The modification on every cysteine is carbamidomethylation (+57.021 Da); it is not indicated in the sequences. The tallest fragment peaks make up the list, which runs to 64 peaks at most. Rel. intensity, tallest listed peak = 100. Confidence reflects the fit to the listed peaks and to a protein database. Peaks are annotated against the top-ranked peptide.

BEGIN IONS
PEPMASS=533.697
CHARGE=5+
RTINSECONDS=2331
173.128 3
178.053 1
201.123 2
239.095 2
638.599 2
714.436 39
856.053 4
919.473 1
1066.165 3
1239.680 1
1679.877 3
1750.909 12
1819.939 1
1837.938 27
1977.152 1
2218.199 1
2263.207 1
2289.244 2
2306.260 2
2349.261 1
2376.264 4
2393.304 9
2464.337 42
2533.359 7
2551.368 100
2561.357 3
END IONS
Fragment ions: {"173.128": "a2", "201.123": "b2", "714.436": "y6", "1239.680": "y11", "1977.152": "y17", "2218.199": "y19-NH3", "2263.207": "b21", "2289.244": "y20-NH3", "2306.260": "y20", "2376.264": "y21-NH3", "2393.304": "y21", "2464.337": "y22", "2533.359": "y23-H2O", "2551.368": "y23"}
Match: ISASAEELRQRLAPLAEDVRGNLR, 90%
Modified residues: none; Formula: C112H194N38O37; Theoretical neutral mass: 2663.4467 Da; Explained intensity: 77%; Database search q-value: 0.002; Observed mass: 2663.449 Da; Order taken from the database: A5-E7, L8-A13, P14-D18, V19-G21, N22-R24

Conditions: In terms of species, the sample is from Homo sapiens. Recorded for this sample: material: serum. Which protease was used? None; the peptides were measured undigested. What were the spectra measured on? Q Exactive.